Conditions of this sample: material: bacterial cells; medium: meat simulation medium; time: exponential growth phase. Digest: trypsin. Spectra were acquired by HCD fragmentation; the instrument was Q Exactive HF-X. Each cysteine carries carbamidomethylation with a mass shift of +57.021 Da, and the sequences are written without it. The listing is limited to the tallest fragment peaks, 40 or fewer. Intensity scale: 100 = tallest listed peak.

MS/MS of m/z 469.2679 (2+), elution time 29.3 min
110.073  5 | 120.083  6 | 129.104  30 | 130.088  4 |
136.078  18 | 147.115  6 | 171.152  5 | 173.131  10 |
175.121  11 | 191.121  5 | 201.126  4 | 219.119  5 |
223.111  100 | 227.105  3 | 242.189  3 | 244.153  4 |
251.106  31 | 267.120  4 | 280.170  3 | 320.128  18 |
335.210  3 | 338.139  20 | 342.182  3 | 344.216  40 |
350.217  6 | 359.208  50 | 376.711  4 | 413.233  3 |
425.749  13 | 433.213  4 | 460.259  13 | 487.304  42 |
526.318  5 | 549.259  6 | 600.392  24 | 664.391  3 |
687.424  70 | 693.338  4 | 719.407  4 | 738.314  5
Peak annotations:
m/z 175.121: y1 +R
m/z 359.208: y3 +PS
m/z 487.304: y4 +K
m/z 244.153: y4++
m/z 600.392: y5 +I
m/z 687.424: y6 +S
m/z 344.216: y6++
m/z 425.749: y7++ +Y
m/z 251.106: b2 +SY
m/z 338.139: b3 +S
m/z 342.182: y3-NH3
m/z 335.210: y6-H2O++
m/z 320.128: b3-H2O
m/z 433.213: b4-H2O
m/z 223.111: a2
m/z 460.259: parent-H2O++
m/z 173.131: SI-CO internal
m/z 201.126: SI internal
m/z 242.189: IK internal
m/z 136.078: imm(Y)
Putative IDs: {"SYSIKPSR": "almost certain"}
Modifications: none
Monoisotopic mass: 936.5029 Da
Precursor mass error: +19.6 ppm
Observed mass: 936.521 Da
Order not shown by the fragments: P6-S7